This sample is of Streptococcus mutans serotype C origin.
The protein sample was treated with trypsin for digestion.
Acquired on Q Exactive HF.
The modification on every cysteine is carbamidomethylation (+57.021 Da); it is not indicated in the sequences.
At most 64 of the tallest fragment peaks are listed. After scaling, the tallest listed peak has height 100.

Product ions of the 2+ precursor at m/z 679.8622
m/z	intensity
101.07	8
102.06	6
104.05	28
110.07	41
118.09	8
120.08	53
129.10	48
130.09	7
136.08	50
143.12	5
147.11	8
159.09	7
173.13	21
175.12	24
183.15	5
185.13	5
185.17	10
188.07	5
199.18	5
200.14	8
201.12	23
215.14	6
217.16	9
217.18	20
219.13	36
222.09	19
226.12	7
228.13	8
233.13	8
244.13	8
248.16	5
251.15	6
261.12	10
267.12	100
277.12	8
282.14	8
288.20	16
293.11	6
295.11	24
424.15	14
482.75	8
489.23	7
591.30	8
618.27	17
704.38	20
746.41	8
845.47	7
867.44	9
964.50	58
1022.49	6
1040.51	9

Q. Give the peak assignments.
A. 101.07 = Imm-Q, 102.06 = Imm-E, 129.10 = y1-H2O, 130.09 = y1-NH3, 136.08 = Imm-Y, 147.11 = y1, 248.16 = y2, 282.14 = b3, 482.75 = y8²⁺, 489.23 = internal PYLD, 591.30 = y5, 618.27 = internal PYLDE, 704.38 = y6, 867.44 = y7, 964.50 = y8

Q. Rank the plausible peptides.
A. [Gln->pyro-Glu]-QAVIPYLDEVTK
Match confidence: 99%

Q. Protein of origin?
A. Shikimate dehydrogenase (NADP(+)) (aroE, Q8DUW3), residues 72 to 83.